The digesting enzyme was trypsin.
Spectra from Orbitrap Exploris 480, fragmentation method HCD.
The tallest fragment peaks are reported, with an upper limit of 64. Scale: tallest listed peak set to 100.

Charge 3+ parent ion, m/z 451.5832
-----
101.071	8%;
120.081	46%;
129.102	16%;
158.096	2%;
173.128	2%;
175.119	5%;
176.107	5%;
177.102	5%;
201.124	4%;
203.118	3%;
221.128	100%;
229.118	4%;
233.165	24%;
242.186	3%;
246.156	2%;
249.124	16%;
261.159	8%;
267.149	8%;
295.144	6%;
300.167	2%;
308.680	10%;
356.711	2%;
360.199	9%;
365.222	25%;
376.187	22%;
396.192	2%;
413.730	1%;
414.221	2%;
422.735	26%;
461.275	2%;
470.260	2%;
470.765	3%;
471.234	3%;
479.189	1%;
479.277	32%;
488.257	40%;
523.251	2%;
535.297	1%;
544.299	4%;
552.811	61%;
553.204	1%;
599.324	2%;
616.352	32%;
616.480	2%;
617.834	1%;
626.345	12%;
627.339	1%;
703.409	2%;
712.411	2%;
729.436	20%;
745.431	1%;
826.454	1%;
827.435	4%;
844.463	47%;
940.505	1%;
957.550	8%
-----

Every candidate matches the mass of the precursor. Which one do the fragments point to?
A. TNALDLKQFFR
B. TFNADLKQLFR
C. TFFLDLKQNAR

C, sequence TFFLDLKQNAR. Matched b and y ion counts: 2 for A, 4 for B and 16 for C.

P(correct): 99%
Annotation: 175.119 (y1); 246.156 (y2); 360.199 (y3); 488.257 (y4); 616.352 (y5); 308.680 (y5^2); 729.436 (y6); 365.222 (y6^2); 844.463 (y7); 422.735 (y7^2); 957.550 (y8); 479.277 (y8^2); 552.811 (y9^2); 626.345 (y10^2); 249.124 (b2); 396.192 (b3); 471.234 (y4-17); 599.324 (y5-17); 300.167 (y5-17^2); 712.411 (y6-17); 356.711 (y6-17^2); 826.454 (y7-18); 827.435 (y7-17); 413.730 (y7-18^2); 414.221 (y7-17^2); 470.765 (y8-17^2); 544.299 (y9-17^2); 617.834 (y10-17^2); 221.128 (a2); 201.124 (internal LD-28); 229.118 (internal LD); 233.165 (internal FL-28); 242.186 (internal LK); 261.159 (internal FL); 267.149 (internal FF-28); 295.144 (internal FF); 376.187 (internal FLD); 523.251 (internal FFLD); 101.071 (imm. Q); 120.081 (imm. F)